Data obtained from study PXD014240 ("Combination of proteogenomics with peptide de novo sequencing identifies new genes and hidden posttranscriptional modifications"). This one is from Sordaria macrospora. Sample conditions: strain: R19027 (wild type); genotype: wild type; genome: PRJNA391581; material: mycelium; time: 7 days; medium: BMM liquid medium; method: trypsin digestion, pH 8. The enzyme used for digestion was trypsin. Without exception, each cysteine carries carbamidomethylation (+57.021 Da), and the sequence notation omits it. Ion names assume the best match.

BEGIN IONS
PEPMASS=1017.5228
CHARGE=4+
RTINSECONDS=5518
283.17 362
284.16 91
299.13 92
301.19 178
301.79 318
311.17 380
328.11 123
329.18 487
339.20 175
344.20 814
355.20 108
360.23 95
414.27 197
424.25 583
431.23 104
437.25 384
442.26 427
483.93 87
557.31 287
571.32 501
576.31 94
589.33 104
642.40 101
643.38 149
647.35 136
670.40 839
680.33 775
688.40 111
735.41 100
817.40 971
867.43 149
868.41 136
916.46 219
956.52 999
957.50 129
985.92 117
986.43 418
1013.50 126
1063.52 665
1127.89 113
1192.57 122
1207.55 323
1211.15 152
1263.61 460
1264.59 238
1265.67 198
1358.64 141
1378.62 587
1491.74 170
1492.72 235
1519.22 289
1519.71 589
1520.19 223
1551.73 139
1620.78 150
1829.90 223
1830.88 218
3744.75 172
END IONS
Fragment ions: 437.25 = y3 +YVR | 680.33 = y6 +GAD | 817.40 = y7 +H | 916.46 = y8 +V | 1063.52 = y9 +F | 1192.57 = y10 +E | 1263.61 = y11 +A | 1378.62 = y12 +D | 1491.74 = y13 +L | 1829.90 = y16 +PIQ | 329.18 = b4 | 442.26 = b5 +L | 589.33 = b6 +F | 688.40 = b7 +V | 311.17 = b4-H2O | 424.25 = b5-H2O | 571.32 = b6-H2O | 670.40 = b7-H2O | 301.19 = a4 | 414.27 = a5 | 299.13 = int(PNS) | 344.20 = int(FVP)
Leading candidate: GGTILFVPFVPNSGSVKSEASYPIQLDAEFVHGADYVR
Reliability: 0.90
Next best: nothing close
Modified residues: none | Molecular formula: C187H280N46O56 | Precursor mass error: +3.6 ppm | Share of listed intensity explained: 55% | Backbone bonds with an ion: 14 of 37 | Protein: Uncharacterized protein (SMACR_04591, A0A8S9A4V3) | Protein positions: 28-65 | Measured neutral mass: 4066.062 Da